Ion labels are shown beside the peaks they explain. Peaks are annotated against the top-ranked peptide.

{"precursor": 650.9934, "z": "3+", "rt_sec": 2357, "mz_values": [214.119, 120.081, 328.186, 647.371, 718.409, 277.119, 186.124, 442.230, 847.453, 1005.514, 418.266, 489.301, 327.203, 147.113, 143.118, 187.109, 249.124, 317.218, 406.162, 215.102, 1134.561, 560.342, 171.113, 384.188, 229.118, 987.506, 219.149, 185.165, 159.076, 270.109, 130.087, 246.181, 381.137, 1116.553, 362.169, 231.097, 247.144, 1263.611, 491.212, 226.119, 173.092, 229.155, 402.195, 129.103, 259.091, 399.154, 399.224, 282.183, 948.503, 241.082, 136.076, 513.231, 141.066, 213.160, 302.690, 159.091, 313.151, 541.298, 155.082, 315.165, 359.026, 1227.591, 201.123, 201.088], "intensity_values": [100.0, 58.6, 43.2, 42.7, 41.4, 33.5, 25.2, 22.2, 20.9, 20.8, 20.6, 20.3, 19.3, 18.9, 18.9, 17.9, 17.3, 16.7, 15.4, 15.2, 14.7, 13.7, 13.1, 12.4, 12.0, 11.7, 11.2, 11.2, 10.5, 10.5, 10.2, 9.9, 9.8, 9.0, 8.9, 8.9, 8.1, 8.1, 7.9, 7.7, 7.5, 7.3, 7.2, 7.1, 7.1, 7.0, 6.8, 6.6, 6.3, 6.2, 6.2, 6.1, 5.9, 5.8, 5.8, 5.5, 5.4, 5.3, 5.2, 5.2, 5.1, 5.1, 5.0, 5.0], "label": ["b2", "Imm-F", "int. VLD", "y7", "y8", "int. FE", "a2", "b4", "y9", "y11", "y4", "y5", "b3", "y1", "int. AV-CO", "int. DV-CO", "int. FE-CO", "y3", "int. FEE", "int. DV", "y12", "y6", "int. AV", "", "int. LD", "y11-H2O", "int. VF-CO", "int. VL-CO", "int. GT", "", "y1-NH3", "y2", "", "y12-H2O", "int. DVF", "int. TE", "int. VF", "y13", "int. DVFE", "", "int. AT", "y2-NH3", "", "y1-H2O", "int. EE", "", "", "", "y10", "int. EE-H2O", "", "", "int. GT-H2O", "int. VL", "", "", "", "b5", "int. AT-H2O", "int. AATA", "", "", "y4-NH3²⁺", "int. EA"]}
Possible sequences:
  (+43.01)-AVLDVFEEGTEASAATAVK [very likely]
PTMs: carbamylation on the N-terminus; Chemical formula: C84H135N21O32; Mass error: +0.1 ppm; Share of listed intensity explained: 89%; Bonds covered: 17 of 18; Protein: Alpha-1-antichymotrypsin (SERPINA3, P01011); Position in protein: 361-379; Order not shown by the fragments: A1-V2

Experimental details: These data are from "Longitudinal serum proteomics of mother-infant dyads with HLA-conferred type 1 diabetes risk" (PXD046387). Species of origin: Homo sapiens. Conditions of this sample: material: serum; clinical group: HLA-conferred type 1 diabetes risk; time: time of delivery. Digest: trypsin. Spectra were recorded on Q Exactive HF using HCD fragmentation.